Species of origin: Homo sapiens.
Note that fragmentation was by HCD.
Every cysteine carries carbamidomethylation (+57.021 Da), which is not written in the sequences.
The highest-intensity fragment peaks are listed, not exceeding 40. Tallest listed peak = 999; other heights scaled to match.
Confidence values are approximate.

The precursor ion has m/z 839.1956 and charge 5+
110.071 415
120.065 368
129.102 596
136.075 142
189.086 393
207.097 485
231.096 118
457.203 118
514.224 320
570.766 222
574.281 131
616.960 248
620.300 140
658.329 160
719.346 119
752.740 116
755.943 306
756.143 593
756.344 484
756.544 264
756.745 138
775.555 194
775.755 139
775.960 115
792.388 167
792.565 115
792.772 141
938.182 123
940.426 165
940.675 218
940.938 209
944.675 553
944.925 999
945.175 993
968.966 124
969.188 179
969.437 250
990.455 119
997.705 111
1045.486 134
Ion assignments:
mz,ion
120.065,y1 +T
207.097,y2 +S
1045.486,y9
457.203,b8^2
514.224,b9^2 +N
570.766,b10^2 +I
620.300,b11^2 +V
616.960,b16^3
189.086,y2-18
110.071,imm H
136.075,imm Y
Putative peptide: KQESSESHNIVITEHEVAQDDHLTQQYNEDRNPIST
ID confidence: 0.60
Other contenders: anything else (0.40)